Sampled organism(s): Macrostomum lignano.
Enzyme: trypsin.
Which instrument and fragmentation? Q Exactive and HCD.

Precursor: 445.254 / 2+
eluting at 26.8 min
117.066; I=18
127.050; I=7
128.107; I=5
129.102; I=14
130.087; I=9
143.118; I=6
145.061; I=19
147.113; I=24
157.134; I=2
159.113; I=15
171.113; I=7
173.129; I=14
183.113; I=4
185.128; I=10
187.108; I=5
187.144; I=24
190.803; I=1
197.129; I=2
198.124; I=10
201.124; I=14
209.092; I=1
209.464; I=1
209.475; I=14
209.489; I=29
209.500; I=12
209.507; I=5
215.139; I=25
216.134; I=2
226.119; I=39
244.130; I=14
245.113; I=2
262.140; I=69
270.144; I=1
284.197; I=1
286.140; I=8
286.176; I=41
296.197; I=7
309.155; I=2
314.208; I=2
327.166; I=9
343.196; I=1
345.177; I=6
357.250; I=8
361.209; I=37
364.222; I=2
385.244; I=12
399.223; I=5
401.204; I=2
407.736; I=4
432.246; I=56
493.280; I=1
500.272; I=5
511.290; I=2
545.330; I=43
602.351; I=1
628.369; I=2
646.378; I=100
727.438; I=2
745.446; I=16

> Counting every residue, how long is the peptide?
A total of 9 residues.

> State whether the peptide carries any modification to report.
No.

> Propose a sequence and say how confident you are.
  TVSGAIVDK [0.99]

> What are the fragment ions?
129.102 (y1-H2O+); 130.087 (y1-NH3+); 147.113 (y1+); 173.129 (a2+); 183.113 (b2-H2O+); 201.124 (b2+); 244.130 (y2-H2O+); 245.113 (y2-NH3+); 262.140 (y2+); 270.144 (b3-H2O+); 284.197 (AIV internal); 327.166 (b4-H2O+); 343.196 (y3-H2O+); 345.177 (b4+); 361.209 (y3+); 399.223 (AIVD internal); 511.290 (b6-H2O+); 545.330 (y5+); 602.351 (y6+); 628.369 (b7+)

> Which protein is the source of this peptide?
Hydroxylysine kinase (A0A1I8GHX0), residues 107 to 115.

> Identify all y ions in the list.
y1, y2, y3, y5 and y6.

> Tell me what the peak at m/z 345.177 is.
m/z 345.177 corresponds to b4+, i.e. the first 4 residues (TVSG), charge 1+.